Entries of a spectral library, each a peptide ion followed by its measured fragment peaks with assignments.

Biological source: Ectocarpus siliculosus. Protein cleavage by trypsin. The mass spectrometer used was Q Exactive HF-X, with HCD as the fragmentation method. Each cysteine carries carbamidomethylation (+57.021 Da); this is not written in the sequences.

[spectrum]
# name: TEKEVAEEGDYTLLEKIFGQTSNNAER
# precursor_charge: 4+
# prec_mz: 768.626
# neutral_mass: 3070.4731
mz | intensity | annotation
--- | --- | ---
1334.57 | 16 | b12-H2O
1236.59 | 45 | y11
1123.51 | 100 | y10
1106.49 | 18 | y10-NH3
1105.51 | 14 | y10-H2O
1090.47 | 16 | 
1088.47 | 71 | b10
1086.55 | 15 | 
1079.04 | 19 | 
1070.49 | 14 | 
1029.51 | 17 | 
992.51 | 16 | y17++
978.48 | 14 | 
976.44 | 81 | y9
975.48 | 12 | 
973.46 | 17 | 
972.51 | 19 | 
959.43 | 19 | 
958.45 | 16 | 
930.96 | 13 | 
919.43 | 27 | y8
916.43 | 25 | b8
910.98 | 49 | y16++
902.96 | 13 | 
902.48 | 17 | 
901.47 | 16 | 
860.96 | 61 | y15++ isotope
860.46 | 50 | y15++
858.39 | 19 | 
852.44 | 13 | 
851.45 | 15 | y15-H2O++
803.91 | 72 | y14++
795.41 | 24 | y14-NH3++
791.36 | 80 | y7
787.39 | 44 | b7
748.38 | 14 | 
747.37 | 43 | y13++
738.37 | 15 | y13-H2O++
725.34 | 13 | 
690.32 | 78 | y6
688.34 | 36 | 
686.34 | 14 | 
682.85 | 33 | y12++
659.33 | 17 | 
658.34 | 29 | b6
626.28 | 15 | b11++
612.26 | 15 | 
603.29 | 49 | y5
587.30 | 32 | b5
567.36 | 32 | 
544.74 | 23 | b10++
488.24 | 25 | b4
485.29 | 36 | 
484.32 | 23 | internal LLEK
375.20 | 14 | y3
371.23 | 14 | 
367.26 | 20 | 
285.18 | 26 | 
284.19 | 36 | 
258.14 | 16 | internal EK
240.13 | 32 | internal EK-H2O
231.10 | 14 | b2
227.18 | 13 | internal LL
215.14 | 18 | internal TL
Confidence in the match: 99%

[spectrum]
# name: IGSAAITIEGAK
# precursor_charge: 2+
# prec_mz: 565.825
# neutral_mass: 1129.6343
mz | intensity | annotation
--- | --- | ---
1018.55 | 4 | 
1017.56 | 11 | y11
1010.56 | 10 | 
983.59 | 7 | 
982.57 | 11 | 
960.53 | 5 | y10
947.49 | 6 | 
905.50 | 4 | 
897.48 | 40 | 
869.48 | 6 | 
855.54 | 26 | 
850.44 | 5 | 
840.46 | 10 | 
802.47 | 8 | y8
798.49 | 5 | 
731.43 | 9 | y7
722.38 | 14 | 
712.40 | 21 | 
685.44 | 60 | 
618.35 | 12 | y6
599.32 | 33 | 
584.39 | 21 | 
560.00 | 6 | 
559.32 | 5 | 
483.79 | 5 | 
474.25 | 25 | 
465.74 | 5 | 
456.29 | 100 | 
449.24 | 4 | 
439.27 | 8 | 
428.27 | 6 | 
404.21 | 5 | y4
359.24 | 4 | 
343.22 | 5 | 
342.71 | 13 | 
302.27 | 5 | 
300.16 | 7 | 
292.70 | 5 | 
287.14 | 5 | internal GSAA
275.17 | 5 | y3
230.15 | 24 | a3
228.65 | 9 | 
226.12 | 9 | 
215.02 | 11 | 
212.14 | 5 | 
210.02 | 5 | 
199.18 | 4 | 
185.17 | 6 | 
185.13 | 6 | 
175.12 | 22 | 
171.11 | 12 | b2
169.10 | 5 | 
157.13 | 6 | 
147.11 | 5 | y1
143.12 | 9 | a2
136.08 | 4 | 
129.10 | 68 | y1-H2O
120.08 | 5 | 
115.09 | 4 | 
110.07 | 4 | 
101.07 | 21 | 
86.10 | 99 | imm L/I
84.08 | 11 | imm K-NH3
84.04 | 15 | imm E-H2O
Confidence in the match: 99%